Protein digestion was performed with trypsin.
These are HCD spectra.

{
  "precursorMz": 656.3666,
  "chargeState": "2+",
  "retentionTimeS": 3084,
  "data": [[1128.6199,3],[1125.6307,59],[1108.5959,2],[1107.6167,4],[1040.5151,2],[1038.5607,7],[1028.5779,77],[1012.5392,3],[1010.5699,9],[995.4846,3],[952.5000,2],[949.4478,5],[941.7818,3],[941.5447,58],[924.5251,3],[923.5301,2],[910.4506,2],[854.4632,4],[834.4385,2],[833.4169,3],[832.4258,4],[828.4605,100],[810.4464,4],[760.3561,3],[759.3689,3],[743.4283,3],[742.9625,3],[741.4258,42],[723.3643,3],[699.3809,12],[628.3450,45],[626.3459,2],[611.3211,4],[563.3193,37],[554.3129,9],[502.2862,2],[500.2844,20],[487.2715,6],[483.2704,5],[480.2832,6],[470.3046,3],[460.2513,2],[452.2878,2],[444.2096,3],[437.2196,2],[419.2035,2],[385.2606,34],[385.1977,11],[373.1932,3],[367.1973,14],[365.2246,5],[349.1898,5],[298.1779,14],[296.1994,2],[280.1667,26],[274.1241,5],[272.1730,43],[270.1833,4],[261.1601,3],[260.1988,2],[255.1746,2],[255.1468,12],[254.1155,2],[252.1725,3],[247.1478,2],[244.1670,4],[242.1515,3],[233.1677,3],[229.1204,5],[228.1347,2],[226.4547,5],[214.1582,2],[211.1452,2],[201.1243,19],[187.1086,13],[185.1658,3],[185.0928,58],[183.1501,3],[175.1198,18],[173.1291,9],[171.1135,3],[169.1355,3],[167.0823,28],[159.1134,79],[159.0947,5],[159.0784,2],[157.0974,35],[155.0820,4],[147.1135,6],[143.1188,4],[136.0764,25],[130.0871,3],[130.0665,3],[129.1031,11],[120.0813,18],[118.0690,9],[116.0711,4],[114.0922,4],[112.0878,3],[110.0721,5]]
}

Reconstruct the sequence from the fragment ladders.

The precursor at m/z 656.3666 with charge 2+ has a neutral mass of 1310.719 Da.

y ladder, starting at 19.018 for water plus a proton, read from the C-terminus:
y1 175.1198: +156.1020 = R
y2 272.1730: +97.0532 = P
y3 385.2606: +113.0876 = L/I
y4 500.2844: +115.0238 = D
y5 628.3450: +128.0606 = Q
y6 741.4258: +113.0808 = L/I
y7 828.4605: +87.0347 = S
y8 941.5447: +113.0842 = L/I
y9 1028.5779: +87.0332 = S
y10 1125.6307: +97.0528 = P
The gap from the last y ion to the whole peptide (MH+) is 186.10, which corresponds to a gap (could be W, or S + V, in either order)

Putting the steps together: (186.10 Da)PSLSLQDLPR. This is not a full sequence. L stands for leucine or isoleucine, which have the same mass.

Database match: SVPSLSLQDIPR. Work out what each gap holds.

- SV: calculated 186.100, observed 186.10
Peptide mass: 1310.719 Da (calculated).

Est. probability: 0.99
Peaks accounted for: 175.1198 (y1 +R); 272.1730 (y2 +P); 385.2606 (y3 +I); 500.2844 (y4 +D); 628.3450 (y5 +Q); 741.4258 (y6 +L); 828.4605 (y7 +S); 941.5447 (y8 +L); 1028.5779 (y9 +S); 1125.6307 (y10 +P); 563.3193 (y10²⁺); 187.1086 (b2 +SV); 255.1468 (y2-NH3); 611.3211 (y5-NH3); 810.4464 (y7-H2O); 923.5301 (y8-H2O); 924.5251 (y8-NH3); 1010.5699 (y9-H2O); 1107.6167 (y10-H2O); 1108.5959 (y10-NH3); 554.3129 (y10-H2O²⁺); 910.4506 (b9-NH3); 159.1134 (a2); 157.0974 (internal-PS-CO); 167.0823 (internal-PS-H2O); 173.1291 (internal-SL-CO); 183.1501 (internal-IP-CO); 185.0928 (internal-PS); 201.1243 (internal-SL); 211.1452 (internal-IP); 214.1582 (internal-LQ-CO); 229.1204 (internal-DI); 242.1515 (internal-LQ); 280.1667 (internal-PSL-H2O); 298.1779 (internal-PSL); 444.2096 (internal-SLQD); 112.0878 (immonium R-NH3)